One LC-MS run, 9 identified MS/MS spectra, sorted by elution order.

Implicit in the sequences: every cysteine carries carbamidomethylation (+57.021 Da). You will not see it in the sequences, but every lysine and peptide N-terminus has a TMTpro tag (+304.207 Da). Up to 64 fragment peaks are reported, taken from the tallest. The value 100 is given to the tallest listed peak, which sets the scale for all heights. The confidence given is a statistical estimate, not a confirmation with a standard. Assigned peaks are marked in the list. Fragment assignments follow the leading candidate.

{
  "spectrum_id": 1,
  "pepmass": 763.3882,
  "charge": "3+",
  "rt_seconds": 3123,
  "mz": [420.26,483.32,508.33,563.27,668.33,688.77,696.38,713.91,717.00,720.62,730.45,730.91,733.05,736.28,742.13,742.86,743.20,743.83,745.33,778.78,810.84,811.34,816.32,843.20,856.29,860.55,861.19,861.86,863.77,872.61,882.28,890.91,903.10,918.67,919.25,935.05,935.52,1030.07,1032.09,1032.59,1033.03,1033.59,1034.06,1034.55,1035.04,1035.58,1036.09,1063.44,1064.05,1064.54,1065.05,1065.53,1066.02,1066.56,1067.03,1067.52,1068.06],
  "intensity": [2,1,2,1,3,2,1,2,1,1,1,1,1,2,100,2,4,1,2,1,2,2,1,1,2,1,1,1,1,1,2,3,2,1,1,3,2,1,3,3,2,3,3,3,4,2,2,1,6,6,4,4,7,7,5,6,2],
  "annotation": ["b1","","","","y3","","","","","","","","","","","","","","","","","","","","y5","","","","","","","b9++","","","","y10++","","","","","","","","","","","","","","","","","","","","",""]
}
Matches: {"DLKCCM[+15.9949]GMCGK": "85%", "DLKCCMGM[+15.9949]CGK": "5%"}
Positional isomers that this scan does not fully resolve.
Elemental formula: C75[13C]21H165N19[15N]6O27S5
Mass error: -0.4 ppm
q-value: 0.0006

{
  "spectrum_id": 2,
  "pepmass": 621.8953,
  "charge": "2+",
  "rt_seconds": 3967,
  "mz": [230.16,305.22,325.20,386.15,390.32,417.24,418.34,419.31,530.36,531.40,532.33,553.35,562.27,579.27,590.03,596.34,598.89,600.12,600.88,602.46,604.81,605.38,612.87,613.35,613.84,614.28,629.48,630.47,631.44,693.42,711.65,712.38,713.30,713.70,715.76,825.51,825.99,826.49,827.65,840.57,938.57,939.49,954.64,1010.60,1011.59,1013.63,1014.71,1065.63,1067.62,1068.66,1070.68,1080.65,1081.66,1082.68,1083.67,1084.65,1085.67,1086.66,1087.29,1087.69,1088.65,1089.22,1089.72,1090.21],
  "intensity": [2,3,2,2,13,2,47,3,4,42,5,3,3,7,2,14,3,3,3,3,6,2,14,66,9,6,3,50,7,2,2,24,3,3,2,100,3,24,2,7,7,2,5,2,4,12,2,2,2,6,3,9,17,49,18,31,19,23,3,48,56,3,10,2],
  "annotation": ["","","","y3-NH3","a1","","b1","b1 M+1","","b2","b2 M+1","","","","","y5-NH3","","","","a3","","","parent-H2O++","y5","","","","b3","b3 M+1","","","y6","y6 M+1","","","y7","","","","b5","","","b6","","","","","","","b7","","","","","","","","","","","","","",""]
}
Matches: {"IIVPLNNR": "99%"}
Elemental formula: C50[13C]7H100N14[15N]2O14
Mass error: -1.6 ppm
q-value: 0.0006
Protein: Joining chain of multimeric IgA and IgM (JCHAIN, A0A5F7ZI29)
Protein's organism: Macaca mulatta

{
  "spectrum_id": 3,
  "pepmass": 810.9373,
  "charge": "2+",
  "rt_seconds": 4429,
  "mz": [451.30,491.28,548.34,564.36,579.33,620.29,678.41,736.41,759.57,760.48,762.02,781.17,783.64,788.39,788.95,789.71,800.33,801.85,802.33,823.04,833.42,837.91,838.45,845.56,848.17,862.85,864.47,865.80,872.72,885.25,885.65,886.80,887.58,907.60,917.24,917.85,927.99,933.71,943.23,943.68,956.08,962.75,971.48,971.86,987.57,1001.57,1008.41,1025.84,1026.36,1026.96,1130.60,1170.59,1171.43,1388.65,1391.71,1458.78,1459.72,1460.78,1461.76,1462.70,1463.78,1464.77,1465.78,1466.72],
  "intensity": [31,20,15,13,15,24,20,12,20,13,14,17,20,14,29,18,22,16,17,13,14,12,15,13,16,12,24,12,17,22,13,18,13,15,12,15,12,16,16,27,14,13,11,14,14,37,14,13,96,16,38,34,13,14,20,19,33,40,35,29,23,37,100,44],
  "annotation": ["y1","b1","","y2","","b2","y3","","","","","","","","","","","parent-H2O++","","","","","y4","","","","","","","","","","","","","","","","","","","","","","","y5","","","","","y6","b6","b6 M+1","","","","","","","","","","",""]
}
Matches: {"WEYCNLK": "99%"}
Elemental formula: C62[13C]14H115N13[15N]4O19S
Mass error: -1.6 ppm
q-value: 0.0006
Protein: Plasminogen (PLG, P12545)
Protein's organism: Macaca mulatta

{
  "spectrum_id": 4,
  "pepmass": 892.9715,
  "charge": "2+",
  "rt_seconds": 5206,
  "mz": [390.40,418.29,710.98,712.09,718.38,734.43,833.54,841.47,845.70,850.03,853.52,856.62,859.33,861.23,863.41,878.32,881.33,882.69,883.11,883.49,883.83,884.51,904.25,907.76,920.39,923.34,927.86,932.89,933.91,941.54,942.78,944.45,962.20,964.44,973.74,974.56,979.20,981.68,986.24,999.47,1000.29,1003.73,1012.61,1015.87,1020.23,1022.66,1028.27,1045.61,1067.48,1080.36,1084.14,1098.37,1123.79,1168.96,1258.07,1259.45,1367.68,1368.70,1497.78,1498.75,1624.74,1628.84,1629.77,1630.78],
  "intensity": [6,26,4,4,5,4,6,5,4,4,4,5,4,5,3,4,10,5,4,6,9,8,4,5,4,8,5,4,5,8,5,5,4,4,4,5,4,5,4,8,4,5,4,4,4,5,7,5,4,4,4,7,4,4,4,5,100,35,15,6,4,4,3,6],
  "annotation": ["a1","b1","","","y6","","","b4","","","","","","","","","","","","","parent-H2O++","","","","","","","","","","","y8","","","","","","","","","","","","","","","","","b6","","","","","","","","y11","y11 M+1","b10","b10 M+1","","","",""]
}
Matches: {"IPYYPEVESDLR": "90%"}
Elemental formula: C76[13C]7H126N16[15N]2O25
Mass error: -1.8 ppm
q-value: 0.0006

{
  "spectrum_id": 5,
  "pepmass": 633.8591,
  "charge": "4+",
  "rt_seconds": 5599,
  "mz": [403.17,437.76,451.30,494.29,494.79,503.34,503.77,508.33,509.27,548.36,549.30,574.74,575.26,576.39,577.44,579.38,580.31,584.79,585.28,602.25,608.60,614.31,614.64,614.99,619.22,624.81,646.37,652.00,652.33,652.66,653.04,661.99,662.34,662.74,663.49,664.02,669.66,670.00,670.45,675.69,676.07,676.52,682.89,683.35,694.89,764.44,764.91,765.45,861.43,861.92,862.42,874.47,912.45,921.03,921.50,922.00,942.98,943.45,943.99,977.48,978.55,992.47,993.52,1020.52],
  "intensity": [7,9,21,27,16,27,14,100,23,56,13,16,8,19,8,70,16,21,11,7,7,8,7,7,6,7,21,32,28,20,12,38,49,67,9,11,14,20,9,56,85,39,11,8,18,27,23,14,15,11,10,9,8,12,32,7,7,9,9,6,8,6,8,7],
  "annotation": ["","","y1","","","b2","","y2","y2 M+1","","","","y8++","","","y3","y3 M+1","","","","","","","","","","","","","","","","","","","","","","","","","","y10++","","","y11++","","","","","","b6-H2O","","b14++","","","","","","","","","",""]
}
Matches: {"VVSQSSIYSQTENLIAGK": "90%"}
Elemental formula: C99[13C]14H188N24[15N]4O36
Mass error: -0.8 ppm
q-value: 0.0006

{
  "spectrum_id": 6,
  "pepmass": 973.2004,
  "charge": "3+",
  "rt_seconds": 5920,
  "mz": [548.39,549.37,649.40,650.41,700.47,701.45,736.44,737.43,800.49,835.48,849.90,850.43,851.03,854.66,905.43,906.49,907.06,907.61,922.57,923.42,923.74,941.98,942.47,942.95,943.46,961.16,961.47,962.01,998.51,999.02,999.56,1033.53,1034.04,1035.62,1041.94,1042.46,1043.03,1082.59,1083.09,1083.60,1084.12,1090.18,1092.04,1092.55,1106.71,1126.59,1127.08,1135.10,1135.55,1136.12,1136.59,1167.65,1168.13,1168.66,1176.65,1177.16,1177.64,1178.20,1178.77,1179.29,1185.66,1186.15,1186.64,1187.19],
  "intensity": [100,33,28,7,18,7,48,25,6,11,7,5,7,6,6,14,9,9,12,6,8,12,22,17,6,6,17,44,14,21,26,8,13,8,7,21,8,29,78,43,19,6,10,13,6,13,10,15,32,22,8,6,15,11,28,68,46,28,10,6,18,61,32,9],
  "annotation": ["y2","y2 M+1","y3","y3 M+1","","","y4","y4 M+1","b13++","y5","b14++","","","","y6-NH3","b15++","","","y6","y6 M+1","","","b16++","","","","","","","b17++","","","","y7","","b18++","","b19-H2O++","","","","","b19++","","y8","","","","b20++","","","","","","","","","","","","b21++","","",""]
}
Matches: {"EGANPGFHEAIGDVLALSVSTPK": "90%"}
Elemental formula: C118[13C]14H211N29[15N]4O40
Mass error: -1.7 ppm
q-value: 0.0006

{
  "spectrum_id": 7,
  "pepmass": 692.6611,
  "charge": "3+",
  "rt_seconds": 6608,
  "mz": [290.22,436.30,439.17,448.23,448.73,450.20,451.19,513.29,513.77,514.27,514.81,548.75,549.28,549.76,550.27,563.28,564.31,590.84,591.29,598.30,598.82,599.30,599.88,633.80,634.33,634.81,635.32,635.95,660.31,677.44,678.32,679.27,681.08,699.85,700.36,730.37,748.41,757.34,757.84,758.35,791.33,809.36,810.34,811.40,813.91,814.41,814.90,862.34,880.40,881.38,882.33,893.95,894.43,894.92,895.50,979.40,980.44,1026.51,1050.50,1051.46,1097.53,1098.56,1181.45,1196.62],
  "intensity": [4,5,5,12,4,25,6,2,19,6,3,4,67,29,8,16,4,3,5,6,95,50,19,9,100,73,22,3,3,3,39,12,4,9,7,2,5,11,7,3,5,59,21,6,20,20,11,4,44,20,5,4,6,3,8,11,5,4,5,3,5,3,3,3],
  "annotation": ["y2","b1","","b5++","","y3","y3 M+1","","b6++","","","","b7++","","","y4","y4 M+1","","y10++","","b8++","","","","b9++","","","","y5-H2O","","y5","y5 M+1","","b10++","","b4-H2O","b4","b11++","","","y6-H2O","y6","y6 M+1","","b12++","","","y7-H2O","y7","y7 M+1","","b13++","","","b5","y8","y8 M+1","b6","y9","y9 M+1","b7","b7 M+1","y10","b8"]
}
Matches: {"MPNTFMAVAMDLCDR": "99%"}
Elemental formula: C81[13C]7H143N21[15N]2O26S4
Mass error: -0.9 ppm
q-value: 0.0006

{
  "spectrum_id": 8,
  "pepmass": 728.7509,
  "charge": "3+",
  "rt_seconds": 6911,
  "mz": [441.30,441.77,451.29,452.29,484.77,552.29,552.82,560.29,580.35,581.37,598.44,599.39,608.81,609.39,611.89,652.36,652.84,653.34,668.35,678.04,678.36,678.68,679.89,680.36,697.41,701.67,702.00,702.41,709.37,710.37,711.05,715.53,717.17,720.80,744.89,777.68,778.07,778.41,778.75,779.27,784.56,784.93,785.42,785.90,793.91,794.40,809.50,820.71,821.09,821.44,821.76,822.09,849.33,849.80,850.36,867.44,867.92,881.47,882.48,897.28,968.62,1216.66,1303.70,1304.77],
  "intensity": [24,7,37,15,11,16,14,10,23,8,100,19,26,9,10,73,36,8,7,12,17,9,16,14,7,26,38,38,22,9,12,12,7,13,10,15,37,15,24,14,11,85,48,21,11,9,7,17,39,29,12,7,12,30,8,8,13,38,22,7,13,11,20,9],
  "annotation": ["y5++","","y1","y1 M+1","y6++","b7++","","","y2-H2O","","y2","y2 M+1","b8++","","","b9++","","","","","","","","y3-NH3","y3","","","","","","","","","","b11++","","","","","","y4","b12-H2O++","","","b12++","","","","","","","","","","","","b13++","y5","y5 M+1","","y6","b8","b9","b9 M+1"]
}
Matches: {"LEDIEQALSPSVFK": "90%"}
Elemental formula: C87[13C]14H164N18[15N]4O30
Mass error: -1.2 ppm
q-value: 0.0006

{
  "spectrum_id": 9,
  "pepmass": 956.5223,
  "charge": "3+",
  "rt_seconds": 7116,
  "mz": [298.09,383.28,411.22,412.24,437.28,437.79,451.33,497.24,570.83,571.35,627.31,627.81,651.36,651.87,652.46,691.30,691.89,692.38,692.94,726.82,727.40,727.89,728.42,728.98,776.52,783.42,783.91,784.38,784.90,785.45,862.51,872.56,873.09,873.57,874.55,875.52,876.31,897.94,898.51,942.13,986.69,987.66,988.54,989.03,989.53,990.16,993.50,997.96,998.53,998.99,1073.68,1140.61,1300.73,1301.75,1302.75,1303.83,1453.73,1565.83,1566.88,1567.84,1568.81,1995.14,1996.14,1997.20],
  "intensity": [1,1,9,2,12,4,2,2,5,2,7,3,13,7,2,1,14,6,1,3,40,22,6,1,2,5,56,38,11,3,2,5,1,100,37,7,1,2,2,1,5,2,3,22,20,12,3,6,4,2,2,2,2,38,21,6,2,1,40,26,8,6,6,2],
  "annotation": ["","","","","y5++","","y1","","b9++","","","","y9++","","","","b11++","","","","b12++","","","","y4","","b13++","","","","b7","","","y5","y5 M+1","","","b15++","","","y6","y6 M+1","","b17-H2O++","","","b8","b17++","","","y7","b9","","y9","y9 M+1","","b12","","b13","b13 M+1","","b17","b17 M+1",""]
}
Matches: {"GTEAAGAMFLEAIPMSIPPEVK": "90%"}
Elemental formula: C117[13C]14H213N25[15N]4O37S2
Mass error: -0.7 ppm
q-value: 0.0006

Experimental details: The biological source of the sample is Macaca mulatta. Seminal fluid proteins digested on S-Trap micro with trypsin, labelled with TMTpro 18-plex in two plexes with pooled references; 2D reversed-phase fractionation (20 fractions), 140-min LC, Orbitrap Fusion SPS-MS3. Conditions of this sample: run type: fraction series; material: seminal fluid; mixed conditions: pre-THC, moderate THC, heavy THC and post-discontinuation samples plus pooled reference. The peptides result from digestion with trypsin. The measurements were made on Orbitrap Fusion. Expect fragment mass errors of up to 0.5 m/z.